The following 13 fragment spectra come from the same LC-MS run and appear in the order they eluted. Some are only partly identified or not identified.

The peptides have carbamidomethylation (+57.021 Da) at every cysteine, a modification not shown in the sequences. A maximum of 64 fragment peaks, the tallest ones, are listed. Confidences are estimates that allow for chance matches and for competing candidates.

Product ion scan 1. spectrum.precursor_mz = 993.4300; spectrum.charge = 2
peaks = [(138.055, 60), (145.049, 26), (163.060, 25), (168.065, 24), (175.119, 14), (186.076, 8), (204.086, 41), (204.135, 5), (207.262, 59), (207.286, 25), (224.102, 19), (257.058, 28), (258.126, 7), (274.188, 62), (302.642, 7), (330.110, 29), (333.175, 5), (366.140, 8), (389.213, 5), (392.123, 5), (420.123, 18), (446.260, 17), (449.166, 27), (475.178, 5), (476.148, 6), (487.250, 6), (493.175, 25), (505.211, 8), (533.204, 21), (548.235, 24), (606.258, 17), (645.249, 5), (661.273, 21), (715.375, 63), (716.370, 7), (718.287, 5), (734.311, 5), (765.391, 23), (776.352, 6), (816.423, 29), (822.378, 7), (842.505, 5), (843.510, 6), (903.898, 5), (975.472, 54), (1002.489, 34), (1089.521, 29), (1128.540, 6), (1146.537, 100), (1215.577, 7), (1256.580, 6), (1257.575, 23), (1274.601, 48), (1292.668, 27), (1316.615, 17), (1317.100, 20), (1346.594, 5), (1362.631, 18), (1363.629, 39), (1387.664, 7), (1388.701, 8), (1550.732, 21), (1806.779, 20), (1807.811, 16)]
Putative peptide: [+42.0106]-MM[+15.9949]DYLQGSGETPQTDVR (confidence 55%); [+42.0106]-M[+15.9949]MDYLQGSGETPQTDVR (confidence 45%)
Peaks accounted for under the best match:
175.119 → y1
274.188 → y2
389.213 → y3
715.375 → y6
816.423 → y7
1002.489 → y9
1089.521 → y10
1128.540 → y11-H2O
1146.537 → y11
1256.580 → y12-H2O
1257.575 → y12-NH3
1274.601 → y12

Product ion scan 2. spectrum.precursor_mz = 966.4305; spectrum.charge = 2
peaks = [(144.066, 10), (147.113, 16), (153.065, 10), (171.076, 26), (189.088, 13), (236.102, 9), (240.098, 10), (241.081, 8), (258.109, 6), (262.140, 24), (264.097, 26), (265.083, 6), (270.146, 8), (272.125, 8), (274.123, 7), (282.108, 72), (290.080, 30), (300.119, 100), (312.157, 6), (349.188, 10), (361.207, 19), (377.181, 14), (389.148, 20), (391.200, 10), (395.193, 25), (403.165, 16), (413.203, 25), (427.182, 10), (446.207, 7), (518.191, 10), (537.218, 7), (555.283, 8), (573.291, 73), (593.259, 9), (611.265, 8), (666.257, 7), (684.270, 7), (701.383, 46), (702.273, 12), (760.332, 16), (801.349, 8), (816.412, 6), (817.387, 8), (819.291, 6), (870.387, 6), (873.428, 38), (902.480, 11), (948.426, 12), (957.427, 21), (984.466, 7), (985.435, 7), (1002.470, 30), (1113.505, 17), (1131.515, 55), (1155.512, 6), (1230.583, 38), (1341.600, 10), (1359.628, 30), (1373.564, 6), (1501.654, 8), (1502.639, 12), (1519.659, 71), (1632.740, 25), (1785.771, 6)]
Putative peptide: [+42.0106]-EQICEVEEGDKPDVDK (confidence 99%)
Peaks accounted for:
144.066 → a1
147.113 → y1
262.140 → y2
272.125 → a2
274.123 → internal IC
282.108 → b2-H2O
290.080 → internal CE
300.119 → b2
312.157 → internal PDV
361.207 → y3
389.148 → internal CEV
395.193 → b3-H2O
403.165 → internal ICE
413.203 → b3
427.182 → internal PDVD
518.191 → internal CEVE
555.283 → y5-H2O
573.291 → y5
684.270 → b5-H2O
701.383 → y6
702.273 → b5
760.332 → y13^2
801.349 → b6
816.412 → y7
873.428 → y8
957.427 → precursor-H2O^2
984.466 → y9-H2O
1002.470 → y9
1113.505 → y10-H2O
1131.515 → y10
1230.583 → y11
1359.628 → y12
1501.654 → y13-H2O
1502.639 → y13-NH3
1519.659 → y13
1632.740 → y14

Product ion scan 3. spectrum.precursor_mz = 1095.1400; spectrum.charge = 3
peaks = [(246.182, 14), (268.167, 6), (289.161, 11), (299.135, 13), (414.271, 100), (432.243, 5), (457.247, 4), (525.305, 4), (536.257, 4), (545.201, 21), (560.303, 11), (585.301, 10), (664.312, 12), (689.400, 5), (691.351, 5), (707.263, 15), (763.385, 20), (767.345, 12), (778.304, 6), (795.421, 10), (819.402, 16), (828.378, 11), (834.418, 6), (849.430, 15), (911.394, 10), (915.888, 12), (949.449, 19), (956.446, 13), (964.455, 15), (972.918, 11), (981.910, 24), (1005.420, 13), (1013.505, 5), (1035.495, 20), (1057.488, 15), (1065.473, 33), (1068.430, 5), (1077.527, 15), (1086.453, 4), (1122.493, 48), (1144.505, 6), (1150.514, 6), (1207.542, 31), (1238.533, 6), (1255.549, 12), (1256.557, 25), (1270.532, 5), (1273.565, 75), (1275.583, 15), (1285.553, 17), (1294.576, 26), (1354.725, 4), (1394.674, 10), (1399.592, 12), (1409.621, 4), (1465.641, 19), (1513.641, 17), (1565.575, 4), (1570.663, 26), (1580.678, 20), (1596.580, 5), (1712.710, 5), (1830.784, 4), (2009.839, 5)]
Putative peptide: KQEAQNEQTSEPSNMDGNSGDADCFQPAVK via the M+1 peak (confidence 90%)
Peaks accounted for:
246.182 → y2
268.167 → internal PAV
299.135 → internal PSN
414.271 → y4
457.247 → b4
525.305 → y5-NH3
545.201 → internal PSNMD
585.301 → b5
689.400 → y6
828.378 → b7
849.430 → y7
956.446 → b8
964.455 → y8
1005.420 → y19^2
1035.495 → y9
1057.488 → b9
1150.514 → y10
1207.542 → y11
1255.549 → b11-H2O
1256.557 → b11-NH3
1273.565 → b11
1294.576 → y12
1465.641 → y14
1513.641 → y28^2
1580.678 → y15
2009.839 → y19

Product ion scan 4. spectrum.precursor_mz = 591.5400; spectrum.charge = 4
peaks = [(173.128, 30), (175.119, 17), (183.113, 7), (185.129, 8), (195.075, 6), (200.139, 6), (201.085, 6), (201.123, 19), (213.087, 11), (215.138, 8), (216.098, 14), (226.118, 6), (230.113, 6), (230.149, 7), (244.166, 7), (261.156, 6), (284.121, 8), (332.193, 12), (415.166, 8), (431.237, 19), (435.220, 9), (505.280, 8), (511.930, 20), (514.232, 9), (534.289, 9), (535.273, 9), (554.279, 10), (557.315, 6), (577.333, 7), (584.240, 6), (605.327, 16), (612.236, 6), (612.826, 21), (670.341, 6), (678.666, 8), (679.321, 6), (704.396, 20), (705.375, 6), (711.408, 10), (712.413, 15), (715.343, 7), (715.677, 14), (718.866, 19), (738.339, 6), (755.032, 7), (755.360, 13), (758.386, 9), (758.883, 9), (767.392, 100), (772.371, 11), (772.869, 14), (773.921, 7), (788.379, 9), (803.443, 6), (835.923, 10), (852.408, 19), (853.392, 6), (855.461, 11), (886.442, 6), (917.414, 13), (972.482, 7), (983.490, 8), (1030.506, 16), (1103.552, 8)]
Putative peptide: VTQ[+0.9840]DFTHPPDQSPLRPDAANR (confidence 60%); VTQDFTHPPDQSPLRPDAANR via the M+1 peak (confidence 35%)
Peaks accounted for under the best match:
173.128 → a2
175.119 → y1
183.113 → b2-H2O
201.123 → b2
213.087 → internal PD
216.098 → internal QS
284.121 → internal PDA
431.237 → y4
505.280 → y9^2
511.930 → y14^3
612.826 → y11^2
670.341 → y12^2
678.666 → y18^3
718.866 → y13^2
755.360 → y20^3
758.386 → y14-H2O^2
758.883 → y14-NH3^2
767.392 → y14^2
788.379 → precursor^3
835.923 → y15^2
852.408 → b15-NH3^2
886.442 → y16^2

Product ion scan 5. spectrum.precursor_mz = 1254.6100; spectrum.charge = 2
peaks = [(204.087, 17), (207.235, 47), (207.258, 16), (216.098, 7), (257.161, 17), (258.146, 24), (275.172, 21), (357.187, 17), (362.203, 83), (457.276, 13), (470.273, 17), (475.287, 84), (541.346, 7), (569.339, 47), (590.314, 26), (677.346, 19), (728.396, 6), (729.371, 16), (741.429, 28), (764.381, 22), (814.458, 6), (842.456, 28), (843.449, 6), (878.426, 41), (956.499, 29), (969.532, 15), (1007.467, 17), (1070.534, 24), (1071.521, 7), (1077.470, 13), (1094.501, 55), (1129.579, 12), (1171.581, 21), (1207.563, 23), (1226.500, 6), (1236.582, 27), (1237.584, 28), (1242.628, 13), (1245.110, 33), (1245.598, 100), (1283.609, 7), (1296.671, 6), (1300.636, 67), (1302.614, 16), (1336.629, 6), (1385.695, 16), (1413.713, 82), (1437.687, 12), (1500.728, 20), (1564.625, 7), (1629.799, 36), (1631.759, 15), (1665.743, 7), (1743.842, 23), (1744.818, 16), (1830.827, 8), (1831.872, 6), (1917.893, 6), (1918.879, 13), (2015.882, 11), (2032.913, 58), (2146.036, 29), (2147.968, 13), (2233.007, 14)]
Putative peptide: RAELVCLNNTEISENSSDLSQK via the M+1 peak (confidence 90%)
Peaks accounted for:
216.098 → internal NT
257.161 → y2-H2O
258.146 → y2-NH3
275.172 → y2
357.187 → b3
362.203 → y3
457.276 → y4-H2O
470.273 → b4
475.287 → y4
541.346 → a5
569.339 → b5
590.314 → y5
677.346 → y6
729.371 → b6
764.381 → y7
814.458 → a7
842.456 → b7
878.426 → y8
956.499 → b8
1007.467 → y9
1070.534 → b9
1077.470 → y10-NH3
1094.501 → y10
1171.581 → b10
1207.563 → y11
1245.110 → precursor-H2O^2
1245.598 → precursor-NH3^2
1283.609 → b11-NH3
1300.636 → b11
1336.629 → y12
1413.713 → b12
1437.687 → y13
1500.728 → b13
1629.799 → b14
1665.743 → y15
1743.842 → b15
1917.893 → b17
2015.882 → b18-NH3
2032.913 → b18
2146.036 → b19
2233.007 → b20

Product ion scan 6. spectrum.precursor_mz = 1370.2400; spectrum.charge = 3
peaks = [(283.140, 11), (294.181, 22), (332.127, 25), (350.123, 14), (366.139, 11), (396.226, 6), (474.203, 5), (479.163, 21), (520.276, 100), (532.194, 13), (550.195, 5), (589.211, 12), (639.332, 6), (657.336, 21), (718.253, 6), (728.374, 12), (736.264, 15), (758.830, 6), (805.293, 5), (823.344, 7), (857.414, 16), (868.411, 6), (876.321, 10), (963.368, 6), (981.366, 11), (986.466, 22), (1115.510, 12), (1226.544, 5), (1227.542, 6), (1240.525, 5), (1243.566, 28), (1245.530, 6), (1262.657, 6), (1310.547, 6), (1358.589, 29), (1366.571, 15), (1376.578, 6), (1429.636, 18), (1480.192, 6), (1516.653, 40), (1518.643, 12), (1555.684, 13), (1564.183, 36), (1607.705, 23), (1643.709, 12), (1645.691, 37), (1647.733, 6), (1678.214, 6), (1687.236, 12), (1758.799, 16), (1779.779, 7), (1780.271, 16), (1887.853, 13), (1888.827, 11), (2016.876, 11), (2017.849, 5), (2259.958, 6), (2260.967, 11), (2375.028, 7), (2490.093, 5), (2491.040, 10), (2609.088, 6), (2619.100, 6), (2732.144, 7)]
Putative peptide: SMMEAGESASPANILEDDNEEEIESADQEEEAHPEFK via the M+1 peak (confidence 90%)
Peaks accounted for:
283.140 → internal PAN
294.181 → y2
332.127 → internal MEA
350.123 → b3
396.226 → internal PANI
479.163 → b4
520.276 → y4
532.194 → b5-H2O
550.195 → b5
589.211 → b6-H2O
639.332 → y5-H2O
657.336 → y5
718.253 → b7-H2O
728.374 → y6
736.264 → b7
758.830 → y13^2
805.293 → b8-H2O
823.344 → y14^2
857.414 → y7
876.321 → b9-H2O
963.368 → b10-H2O
981.366 → b10
986.466 → y8
1115.510 → y9
1226.544 → y10-NH3
1227.542 → y10-NH3 isotope
1243.566 → y10
1245.530 → y21^2
1358.589 → y11
1366.571 → y23^2
1376.578 → b14
1429.636 → y12
1516.653 → y13
1555.684 → y27-NH3^2
1564.183 → y27^2
1607.705 → y28^2
1645.691 → y14
1678.214 → y30-NH3^2
1758.799 → y15
1779.779 → y32^2
1780.271 → y32^2 isotope
1887.853 → y16
2016.876 → y17
2259.958 → y19
2260.967 → y19 isotope
2619.100 → y22
2732.144 → y23

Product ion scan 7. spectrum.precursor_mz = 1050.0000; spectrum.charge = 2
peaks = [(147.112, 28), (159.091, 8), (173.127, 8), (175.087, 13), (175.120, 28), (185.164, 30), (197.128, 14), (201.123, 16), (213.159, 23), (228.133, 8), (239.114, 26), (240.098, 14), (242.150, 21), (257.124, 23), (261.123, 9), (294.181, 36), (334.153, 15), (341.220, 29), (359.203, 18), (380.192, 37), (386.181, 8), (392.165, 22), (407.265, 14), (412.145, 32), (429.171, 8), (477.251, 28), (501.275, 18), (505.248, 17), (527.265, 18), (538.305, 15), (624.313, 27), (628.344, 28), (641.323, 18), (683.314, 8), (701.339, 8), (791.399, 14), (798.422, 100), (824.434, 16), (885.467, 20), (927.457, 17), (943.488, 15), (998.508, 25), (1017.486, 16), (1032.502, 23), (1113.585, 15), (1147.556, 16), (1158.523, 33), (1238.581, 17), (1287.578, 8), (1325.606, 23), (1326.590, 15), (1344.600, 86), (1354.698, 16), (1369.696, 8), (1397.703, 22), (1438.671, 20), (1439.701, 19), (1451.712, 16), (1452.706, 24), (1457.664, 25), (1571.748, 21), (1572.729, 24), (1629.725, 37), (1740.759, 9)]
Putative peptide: VLQQGDIGECAEPYMIFK via the M+1 peak (confidence 90%)
Peaks accounted for:
147.112 → y1
185.164 → a2
213.159 → b2
242.150 → internal LQ
257.124 → internal QQ
261.123 → internal PY
294.181 → y2
341.220 → b3
392.165 → internal PYM
407.265 → y3
429.171 → internal QQGD
505.248 → internal PYMI
538.305 → y4
641.323 → b6
798.422 → y6
927.457 → y7
998.508 → y8
1158.523 → y9
1287.578 → y10
1326.590 → y11-H2O
1344.600 → y11
1457.664 → y12
1572.729 → y13
1629.725 → y14
1740.759 → y15-NH3

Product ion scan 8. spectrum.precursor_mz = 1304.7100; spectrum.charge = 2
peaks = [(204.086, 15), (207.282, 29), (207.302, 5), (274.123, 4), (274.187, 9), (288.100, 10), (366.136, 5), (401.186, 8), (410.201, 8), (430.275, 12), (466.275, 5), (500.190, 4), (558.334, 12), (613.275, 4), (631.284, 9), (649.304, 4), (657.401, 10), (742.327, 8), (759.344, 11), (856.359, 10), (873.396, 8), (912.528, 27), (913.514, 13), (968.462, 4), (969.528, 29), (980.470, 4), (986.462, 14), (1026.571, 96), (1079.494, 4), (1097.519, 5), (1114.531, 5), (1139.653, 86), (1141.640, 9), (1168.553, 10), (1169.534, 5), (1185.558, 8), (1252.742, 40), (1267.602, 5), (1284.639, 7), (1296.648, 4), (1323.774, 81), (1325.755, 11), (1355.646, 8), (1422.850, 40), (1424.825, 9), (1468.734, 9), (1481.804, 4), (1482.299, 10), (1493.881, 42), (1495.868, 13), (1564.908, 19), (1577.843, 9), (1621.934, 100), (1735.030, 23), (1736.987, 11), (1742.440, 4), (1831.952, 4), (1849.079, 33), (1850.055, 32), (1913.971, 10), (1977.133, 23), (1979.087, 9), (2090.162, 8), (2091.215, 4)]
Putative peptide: GMGSGQLQNLGAAVAILGGPGTVQGVVR via the M+1 peak (confidence 90%)
Peaks accounted for:
274.187 → y2
430.275 → y4
500.190 → b6-H2O
558.334 → y5
613.275 → b7-H2O
631.284 → b7
657.401 → y6
742.327 → b8-NH3
759.344 → b8
856.359 → b9-NH3
873.396 → b9
912.528 → y9
968.462 → b10-H2O
986.462 → b10
1026.571 → y11
1097.519 → b12-NH3
1114.531 → b12
1139.653 → y12
1168.553 → b13-NH3
1185.558 → b13
1252.742 → y13
1267.602 → b14-NH3
1284.639 → b14
1323.774 → y14
1422.850 → y15
1468.734 → b16
1493.881 → y16
1564.908 → y17
1621.934 → y18
1735.030 → y19
1831.952 → b21-H2O
1849.079 → y20
1977.133 → y21

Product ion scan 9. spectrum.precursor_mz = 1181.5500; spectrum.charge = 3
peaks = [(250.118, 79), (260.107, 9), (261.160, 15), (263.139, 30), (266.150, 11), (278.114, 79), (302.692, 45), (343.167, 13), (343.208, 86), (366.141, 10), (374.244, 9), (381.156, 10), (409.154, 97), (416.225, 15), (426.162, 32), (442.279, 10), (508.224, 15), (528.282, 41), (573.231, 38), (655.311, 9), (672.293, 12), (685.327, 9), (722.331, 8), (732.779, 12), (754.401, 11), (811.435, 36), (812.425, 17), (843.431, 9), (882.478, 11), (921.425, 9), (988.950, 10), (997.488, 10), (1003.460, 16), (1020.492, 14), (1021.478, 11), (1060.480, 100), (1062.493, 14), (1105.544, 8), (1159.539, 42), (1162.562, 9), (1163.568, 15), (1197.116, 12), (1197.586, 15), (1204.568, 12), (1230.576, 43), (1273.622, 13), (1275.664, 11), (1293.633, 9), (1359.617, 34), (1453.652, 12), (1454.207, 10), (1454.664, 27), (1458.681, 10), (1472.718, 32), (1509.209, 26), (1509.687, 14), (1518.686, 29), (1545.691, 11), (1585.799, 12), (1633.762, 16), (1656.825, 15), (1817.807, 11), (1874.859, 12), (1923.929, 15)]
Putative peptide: NYMVQTEDQYSFIHEALLEAVGCGNTEVPAR via the M+1 peak (confidence 80%)
Peaks accounted for:
250.118 → a2
260.107 → b2-H2O
261.160 → internal FI
278.114 → b2
343.208 → y3
381.156 → a3
409.154 → b3
442.279 → y4
508.224 → b4
843.431 → y8
1003.460 → y9
1060.480 → y10
1159.539 → y11
1230.576 → y12
1359.617 → y13
1472.718 → y14
1509.209 → y27-NH3^2
1585.799 → y15
1656.825 → y16

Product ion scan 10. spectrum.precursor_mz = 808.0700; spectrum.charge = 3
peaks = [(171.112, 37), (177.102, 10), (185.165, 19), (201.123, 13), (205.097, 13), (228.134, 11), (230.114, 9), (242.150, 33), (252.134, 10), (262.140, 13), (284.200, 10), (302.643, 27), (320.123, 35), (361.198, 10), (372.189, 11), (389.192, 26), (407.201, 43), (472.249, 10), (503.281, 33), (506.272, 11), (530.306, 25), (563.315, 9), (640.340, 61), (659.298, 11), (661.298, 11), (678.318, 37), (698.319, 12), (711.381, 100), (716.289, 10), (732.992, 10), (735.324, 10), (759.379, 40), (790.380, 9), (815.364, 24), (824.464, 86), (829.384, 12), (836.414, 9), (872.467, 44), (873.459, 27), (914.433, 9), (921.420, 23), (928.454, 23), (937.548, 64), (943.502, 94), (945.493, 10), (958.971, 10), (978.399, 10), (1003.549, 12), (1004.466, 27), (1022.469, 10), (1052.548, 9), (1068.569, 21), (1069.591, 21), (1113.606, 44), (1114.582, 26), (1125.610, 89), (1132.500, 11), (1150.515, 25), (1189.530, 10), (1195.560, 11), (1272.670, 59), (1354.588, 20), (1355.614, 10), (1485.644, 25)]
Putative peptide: [+42.0106]-LNHVGDWGTQFGMLIAHLQDK (confidence 99%)
Peaks accounted for:
177.102 → internal FG-CO
205.097 → internal FG
230.114 → internal TQ
242.150 → a2
252.134 → b2-H2O
262.140 → y2
372.189 → y3-H2O
389.192 → b3-H2O
407.201 → b3
503.281 → y4
506.272 → b4
563.315 → y10^2
640.340 → y5
661.298 → b6-NH3
678.318 → b6
711.381 → y6
824.464 → y7
921.420 → b8
937.548 → y8
958.971 → y17^2
1004.466 → b9-H2O
1022.469 → b9
1068.569 → y9
1125.610 → y10
1132.500 → b10-H2O
1150.515 → b10
1272.670 → y11
1485.644 → b13

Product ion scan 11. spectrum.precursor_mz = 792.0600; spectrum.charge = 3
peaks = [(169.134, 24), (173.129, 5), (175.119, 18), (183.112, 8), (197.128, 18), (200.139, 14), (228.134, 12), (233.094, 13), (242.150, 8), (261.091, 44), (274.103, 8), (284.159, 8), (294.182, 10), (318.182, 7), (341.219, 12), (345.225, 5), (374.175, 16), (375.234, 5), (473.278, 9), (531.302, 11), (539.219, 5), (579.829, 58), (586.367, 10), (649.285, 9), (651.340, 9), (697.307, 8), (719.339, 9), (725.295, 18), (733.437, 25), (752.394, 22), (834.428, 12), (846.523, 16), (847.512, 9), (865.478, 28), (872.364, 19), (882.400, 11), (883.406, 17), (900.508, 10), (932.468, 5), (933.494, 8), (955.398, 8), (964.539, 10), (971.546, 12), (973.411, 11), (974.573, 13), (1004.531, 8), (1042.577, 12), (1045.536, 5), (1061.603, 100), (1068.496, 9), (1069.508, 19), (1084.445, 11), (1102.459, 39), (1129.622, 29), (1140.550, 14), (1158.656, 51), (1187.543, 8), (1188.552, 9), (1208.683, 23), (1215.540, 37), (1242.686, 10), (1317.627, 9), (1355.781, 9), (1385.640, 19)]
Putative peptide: SGQEHWFTELPPVLTFELSR via the M+1 peak (confidence 90%)
Peaks accounted for:
169.134 → internal PV-CO
175.119 → y1
197.128 → internal PV
294.182 → internal PPV
375.234 → y3
531.302 → y9^2
539.219 → b5
579.829 → y10^2
651.340 → y5
697.307 → a6
725.295 → b6
752.394 → y6
865.478 → y7
872.364 → b7
955.398 → b8-H2O
964.539 → y8
973.411 → b8
1061.603 → y9
1084.445 → b9-H2O
1102.459 → b9
1158.656 → y10
1187.543 → a10
1188.552 → a10 isotope
1215.540 → b10

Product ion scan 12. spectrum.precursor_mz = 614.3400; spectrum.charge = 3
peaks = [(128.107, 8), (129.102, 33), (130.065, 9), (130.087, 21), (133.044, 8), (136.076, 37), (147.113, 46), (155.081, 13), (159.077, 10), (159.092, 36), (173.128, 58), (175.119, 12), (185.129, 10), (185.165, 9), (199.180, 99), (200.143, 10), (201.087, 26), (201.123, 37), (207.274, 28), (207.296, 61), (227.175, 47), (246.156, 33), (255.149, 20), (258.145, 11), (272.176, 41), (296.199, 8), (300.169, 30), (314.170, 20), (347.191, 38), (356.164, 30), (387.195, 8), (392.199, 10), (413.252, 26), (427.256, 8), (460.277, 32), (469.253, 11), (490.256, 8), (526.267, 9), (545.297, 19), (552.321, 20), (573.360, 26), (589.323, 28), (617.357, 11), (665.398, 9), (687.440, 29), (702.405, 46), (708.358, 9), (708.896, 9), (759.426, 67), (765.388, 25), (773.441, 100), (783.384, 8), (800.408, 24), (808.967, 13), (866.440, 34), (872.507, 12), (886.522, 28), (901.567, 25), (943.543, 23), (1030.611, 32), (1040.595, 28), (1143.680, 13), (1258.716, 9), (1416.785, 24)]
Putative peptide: WLLLCNPGLAELIAEK via the M+1 peak (confidence 90%)
Peaks accounted for:
129.102 → y1-H2O
130.087 → y1-NH3
133.044 → immonium C(cam)
147.113 → y1
159.092 → immonium W
258.145 → y2-H2O
272.176 → a2
300.169 → b2
314.170 → internal LAE
347.191 → y3
413.252 → b3
427.256 → internal LAEL
460.277 → y4
573.360 → y5
702.405 → y6
773.441 → y7
783.384 → b6-NH3
800.408 → b6
886.522 → y8
943.543 → y9
1040.595 → y10

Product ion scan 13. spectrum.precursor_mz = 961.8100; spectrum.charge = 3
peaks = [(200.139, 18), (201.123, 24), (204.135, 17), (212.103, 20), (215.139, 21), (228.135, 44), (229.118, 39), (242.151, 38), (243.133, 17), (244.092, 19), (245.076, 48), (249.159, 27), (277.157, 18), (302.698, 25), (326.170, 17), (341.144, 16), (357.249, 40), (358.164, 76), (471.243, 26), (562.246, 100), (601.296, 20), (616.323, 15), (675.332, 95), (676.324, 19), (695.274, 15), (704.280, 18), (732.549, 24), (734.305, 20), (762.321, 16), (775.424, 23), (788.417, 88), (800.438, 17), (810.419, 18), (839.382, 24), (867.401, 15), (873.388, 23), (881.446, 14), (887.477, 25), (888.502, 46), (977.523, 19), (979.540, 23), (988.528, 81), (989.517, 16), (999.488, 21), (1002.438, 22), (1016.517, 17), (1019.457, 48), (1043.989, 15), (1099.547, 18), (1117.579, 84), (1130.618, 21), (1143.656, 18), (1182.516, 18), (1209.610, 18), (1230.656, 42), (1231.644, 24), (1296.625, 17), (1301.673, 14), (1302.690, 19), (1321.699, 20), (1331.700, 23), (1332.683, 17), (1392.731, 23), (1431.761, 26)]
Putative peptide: YLDDLNEGVYIQ[+0.9840]QTLETVLLNEDGK (confidence 45%); YLDDLNEGVYIQQTLETVLLNEDGK via the M+1 peak (confidence 30%); YLDDLNEGVYIQQ[+0.9840]TLETVLLNEDGK (confidence 20%)
Peaks accounted for under the best match:
204.135 → y2
249.159 → a2
277.157 → b2
562.246 → y5
675.332 → y6
788.417 → y7
887.477 → y8
988.528 → y9
1002.438 → b9-NH3
1019.457 → b9
1099.547 → y10-H2O
1117.579 → y10
1182.516 → b10
1230.656 → y11
1331.700 → y12

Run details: The analysed material came from Homo sapiens. The sample: strain: OVISE; material: cultured cells; genotype: ARID1A mutant with tet-inducible wild-type ARID1A; treatment: doxycycline (ARID1A induction); dose: 1 µg/ml; time: 96 h; medium: RPMI 1640 with 10% fetal calf serum. Protease used: trypsin. Ion dissociation was performed by HCD.